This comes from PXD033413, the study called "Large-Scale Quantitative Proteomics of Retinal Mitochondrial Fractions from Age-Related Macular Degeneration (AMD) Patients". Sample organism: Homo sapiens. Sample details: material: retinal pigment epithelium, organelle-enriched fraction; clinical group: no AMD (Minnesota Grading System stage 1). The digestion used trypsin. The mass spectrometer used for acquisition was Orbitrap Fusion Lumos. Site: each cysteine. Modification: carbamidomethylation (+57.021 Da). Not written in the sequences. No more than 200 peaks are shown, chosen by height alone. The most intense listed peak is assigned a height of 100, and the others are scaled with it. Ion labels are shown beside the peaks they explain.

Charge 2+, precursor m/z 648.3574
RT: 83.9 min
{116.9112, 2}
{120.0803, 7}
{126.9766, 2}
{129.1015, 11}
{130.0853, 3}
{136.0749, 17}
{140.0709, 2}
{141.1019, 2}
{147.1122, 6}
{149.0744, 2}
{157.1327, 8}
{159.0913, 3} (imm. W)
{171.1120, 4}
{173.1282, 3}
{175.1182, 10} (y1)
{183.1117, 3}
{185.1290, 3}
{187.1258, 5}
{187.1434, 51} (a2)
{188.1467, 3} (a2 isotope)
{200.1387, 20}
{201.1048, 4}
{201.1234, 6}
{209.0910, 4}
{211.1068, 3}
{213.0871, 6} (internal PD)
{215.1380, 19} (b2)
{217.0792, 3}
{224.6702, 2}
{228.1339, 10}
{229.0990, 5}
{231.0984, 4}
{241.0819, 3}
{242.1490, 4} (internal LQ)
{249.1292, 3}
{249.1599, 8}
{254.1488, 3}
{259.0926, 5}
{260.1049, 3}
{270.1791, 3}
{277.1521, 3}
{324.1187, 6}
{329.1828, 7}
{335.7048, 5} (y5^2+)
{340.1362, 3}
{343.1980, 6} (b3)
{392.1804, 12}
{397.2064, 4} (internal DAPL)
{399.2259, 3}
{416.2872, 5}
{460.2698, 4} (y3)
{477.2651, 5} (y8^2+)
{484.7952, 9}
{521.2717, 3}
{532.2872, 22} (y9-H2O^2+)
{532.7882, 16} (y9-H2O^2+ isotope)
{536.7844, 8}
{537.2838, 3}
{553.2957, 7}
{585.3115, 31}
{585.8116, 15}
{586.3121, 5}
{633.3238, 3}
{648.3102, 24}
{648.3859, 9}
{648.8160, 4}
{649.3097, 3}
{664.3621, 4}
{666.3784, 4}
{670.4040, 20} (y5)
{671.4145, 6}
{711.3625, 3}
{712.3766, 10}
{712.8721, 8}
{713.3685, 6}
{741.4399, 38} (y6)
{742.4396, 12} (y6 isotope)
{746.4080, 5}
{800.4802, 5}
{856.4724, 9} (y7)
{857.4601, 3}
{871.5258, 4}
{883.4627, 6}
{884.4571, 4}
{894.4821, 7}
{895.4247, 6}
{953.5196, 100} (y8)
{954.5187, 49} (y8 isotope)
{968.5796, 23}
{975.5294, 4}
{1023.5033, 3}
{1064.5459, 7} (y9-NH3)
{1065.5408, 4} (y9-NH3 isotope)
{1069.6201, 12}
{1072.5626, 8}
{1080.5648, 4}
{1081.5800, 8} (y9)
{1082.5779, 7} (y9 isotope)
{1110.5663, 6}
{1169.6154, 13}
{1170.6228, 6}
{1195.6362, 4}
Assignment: TLQPDAPLWVR
P(correct): 99%
Also possible: n/a
Formula: C60H94N16O16; Calculated monoisotopic mass: 1294.7034 Da; Intensity explained: 45%; Bonds covered: 7 of 10; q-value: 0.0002; Organism: Homo sapiens; Precursor neutral mass: 1294.700 Da